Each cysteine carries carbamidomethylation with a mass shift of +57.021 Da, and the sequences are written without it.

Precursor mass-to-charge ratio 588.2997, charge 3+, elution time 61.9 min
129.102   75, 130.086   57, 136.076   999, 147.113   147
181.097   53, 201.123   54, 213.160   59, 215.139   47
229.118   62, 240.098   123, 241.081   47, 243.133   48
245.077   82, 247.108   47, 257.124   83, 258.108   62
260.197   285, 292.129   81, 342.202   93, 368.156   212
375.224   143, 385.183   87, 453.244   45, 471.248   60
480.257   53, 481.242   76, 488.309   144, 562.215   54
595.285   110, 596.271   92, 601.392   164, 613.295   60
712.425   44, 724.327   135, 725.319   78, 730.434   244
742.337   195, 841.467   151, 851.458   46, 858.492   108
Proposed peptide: QQQLDEYQELLDIK
Certainty: 99%
Modifications: none
Monoisotopic mass: 1761.8785 Da
Explained intensity: 91%
Bond coverage: 11 of 13
Organism: Homo sapiens
Order not shown by the fragments: L4-D5
Peaks accounted for: y1-H2O = 129.102, y1-NH3 = 130.086, Y immonium = 136.076, y1 = 147.113, int(LD-CO) = 201.123, int(EL-CO) = 215.139, int(LD) = 229.118, b2-NH3 = 240.098, int(EL) = 243.133, int(DE) = 245.077, b2 = 257.124, int(QE) = 258.108, y2 = 260.197, int(YQ) = 292.129, int(LLD) = 342.202, b3-NH3 = 368.156, y3 = 375.224, b3 = 385.183, int(ELLD) = 471.248, b4-H2O = 480.257, b4-NH3 = 481.242, y4 = 488.309, b5-H2O = 595.285, b5-NH3 = 596.271, y5 = 601.392, b5 = 613.295, y6-H2O = 712.425, b6-H2O = 724.327, y6 = 730.434, b6 = 742.337, y7-NH3 = 841.467, y7 = 858.492

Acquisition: The sample is from Homo sapiens. Conditions of this sample: strain: HCA2-hTert; material: primary fibroblasts; genotype: ATG5 knockout; treatment: heavy SILAC labeling (13C6 Arg, 13C6 Lys); time: 4 days of labeling; medium: SILAC MEM with 15% dialyzed FBS; setting: confluent quiescent culture; fraction: 2. Which fragmentation method? HCD.